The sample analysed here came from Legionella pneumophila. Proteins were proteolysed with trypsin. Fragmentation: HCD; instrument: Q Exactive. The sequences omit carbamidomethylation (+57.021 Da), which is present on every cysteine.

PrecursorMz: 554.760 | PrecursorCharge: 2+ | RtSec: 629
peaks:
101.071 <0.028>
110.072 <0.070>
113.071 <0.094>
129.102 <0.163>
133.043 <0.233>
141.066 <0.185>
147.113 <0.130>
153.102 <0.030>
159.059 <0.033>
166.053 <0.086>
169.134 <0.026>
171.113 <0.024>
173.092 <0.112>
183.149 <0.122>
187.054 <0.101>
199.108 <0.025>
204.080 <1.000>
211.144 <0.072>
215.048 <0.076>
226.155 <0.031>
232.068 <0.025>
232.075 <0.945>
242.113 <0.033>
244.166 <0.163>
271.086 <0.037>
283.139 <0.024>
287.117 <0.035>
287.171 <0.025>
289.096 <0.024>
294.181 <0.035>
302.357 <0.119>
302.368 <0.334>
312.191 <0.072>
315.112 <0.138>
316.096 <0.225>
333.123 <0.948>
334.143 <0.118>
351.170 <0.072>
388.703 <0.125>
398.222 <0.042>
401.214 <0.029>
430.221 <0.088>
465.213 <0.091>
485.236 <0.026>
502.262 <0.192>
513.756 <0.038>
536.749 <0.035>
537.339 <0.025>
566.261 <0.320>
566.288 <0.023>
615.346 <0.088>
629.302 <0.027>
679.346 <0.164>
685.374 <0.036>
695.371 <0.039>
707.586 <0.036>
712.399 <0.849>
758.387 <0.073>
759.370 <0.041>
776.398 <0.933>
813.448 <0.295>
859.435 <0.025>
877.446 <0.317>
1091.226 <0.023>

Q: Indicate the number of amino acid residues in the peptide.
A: It contains 10 residues.

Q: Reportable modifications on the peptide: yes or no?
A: Yes, specifically oxidation on M9.

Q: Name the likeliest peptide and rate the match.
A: CATPITNGM(ox)K
P(correct): 0.99
Other contenders: none

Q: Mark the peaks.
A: y1-18 at 129.102, a1 at 133.043, y1 at 147.113, internal TP-28 at 171.113, internal AT at 173.092, internal PI-28 at 183.149, internal TP at 199.108, a2 at 204.080, internal PI at 211.144, b2 at 232.075, y3-64 at 287.171, internal TPI-18 at 294.181, internal TPI at 312.191, b3-18 at 315.112, b3 at 333.123, y3-17 at 334.143, y3 at 351.170, y7(2+) at 388.703, y4-64 at 401.214, y8-18(2+) at 430.221, y4 at 465.213, y5-64 at 502.262, y5 at 566.261, y6-64 at 615.346, y6 at 679.346, y7-64 at 712.399, y7-18 at 758.387, y7-17 at 759.370, y7 at 776.398, y8-64 at 813.448, y8-18 at 859.435, y8 at 877.446

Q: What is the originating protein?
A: NADH-quinone oxidoreductase (JBJ86_04390, A0AAN5PEI8), residues 62 to 71; the same sequence is also encoded elsewhere (other genes: 4).